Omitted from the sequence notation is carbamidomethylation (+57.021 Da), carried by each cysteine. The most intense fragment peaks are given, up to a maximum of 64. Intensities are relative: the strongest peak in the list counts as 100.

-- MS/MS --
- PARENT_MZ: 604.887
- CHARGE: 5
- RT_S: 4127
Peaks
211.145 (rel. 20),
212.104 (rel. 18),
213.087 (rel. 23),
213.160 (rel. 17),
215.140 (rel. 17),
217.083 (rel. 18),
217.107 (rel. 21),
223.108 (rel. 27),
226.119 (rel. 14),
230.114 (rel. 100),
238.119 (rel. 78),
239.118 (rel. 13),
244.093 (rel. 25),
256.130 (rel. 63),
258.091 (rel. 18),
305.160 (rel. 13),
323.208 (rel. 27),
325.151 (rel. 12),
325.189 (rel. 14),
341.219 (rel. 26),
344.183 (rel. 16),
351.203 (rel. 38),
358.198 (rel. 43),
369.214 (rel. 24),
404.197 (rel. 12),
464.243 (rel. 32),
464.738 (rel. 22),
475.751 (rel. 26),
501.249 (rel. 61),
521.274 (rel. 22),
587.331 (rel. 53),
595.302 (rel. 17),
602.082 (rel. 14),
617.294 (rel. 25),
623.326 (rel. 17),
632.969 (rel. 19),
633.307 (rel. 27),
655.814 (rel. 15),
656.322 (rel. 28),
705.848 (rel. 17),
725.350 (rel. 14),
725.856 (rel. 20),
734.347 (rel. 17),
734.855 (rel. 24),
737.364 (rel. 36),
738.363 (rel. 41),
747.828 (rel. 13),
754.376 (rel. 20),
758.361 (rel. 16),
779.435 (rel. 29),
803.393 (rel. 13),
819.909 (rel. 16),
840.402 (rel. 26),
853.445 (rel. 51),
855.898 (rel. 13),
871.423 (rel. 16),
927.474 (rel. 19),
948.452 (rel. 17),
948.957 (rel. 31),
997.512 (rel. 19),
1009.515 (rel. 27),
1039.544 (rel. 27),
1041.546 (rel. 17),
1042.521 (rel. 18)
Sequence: KNWVERN(+0.98)SYSCSVVHEGLHNHHTTK, 20%; alternatively KN(+0.98)WVERNSYSCSVVHEGLHNHHTTK, 10%; alternatively KNWVERNSYSCSVVHEGLHN(+0.98)HHTTK, 5%; alternatively none of these, 65%
Measured neutral mass: 3019.399 Da
Annotation under the best match:
  226.119 b2-NH3
  464.738 b7^2
  623.326 y5
  633.307 b10^2
  655.814 y11^2
  737.364 y6
  747.828 b12-H2O^2
  855.898 b14^2

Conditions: Digest: trypsin. Recorded with HCD fragmentation (instrument: Q Exactive HF).